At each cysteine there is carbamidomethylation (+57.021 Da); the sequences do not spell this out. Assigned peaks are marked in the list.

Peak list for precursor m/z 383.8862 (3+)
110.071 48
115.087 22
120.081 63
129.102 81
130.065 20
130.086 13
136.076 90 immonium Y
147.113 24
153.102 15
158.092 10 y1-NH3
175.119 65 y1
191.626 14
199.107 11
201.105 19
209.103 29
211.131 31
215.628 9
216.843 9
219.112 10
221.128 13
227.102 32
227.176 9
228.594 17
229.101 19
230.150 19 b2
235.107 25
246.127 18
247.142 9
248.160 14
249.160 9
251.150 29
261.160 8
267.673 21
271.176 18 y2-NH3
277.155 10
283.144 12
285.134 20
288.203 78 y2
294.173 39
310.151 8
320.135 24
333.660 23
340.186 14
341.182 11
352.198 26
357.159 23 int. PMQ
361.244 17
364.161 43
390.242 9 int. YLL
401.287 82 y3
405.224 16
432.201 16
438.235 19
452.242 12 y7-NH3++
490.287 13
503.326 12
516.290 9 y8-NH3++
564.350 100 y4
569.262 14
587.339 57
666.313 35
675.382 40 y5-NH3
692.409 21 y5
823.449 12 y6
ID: TKPMQYLLR
P(correct): 0.99
Monoisotopic mass: 1148.6376 Da | Mass error: -0.7 ppm | Cleavages seen: 7 of 8 | Protein: 1 domain protein (A0A0F7SSN5) | Location: 844-852 | Species: Phaffia rhodozyma | Measured neutral mass: 1148.637 Da

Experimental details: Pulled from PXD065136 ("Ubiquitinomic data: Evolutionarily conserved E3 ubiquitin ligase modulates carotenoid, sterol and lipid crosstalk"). In terms of species, the sample is from Phaffia rhodozyma. Sample details: strain: CBS 6938; material: cells; time: 12 h culture; extract: K-ε-GG ubiquitin remnant peptide enrichment. Enzymatic digestion was performed using trypsin. Measured on Q Exactive HF-X (HCD).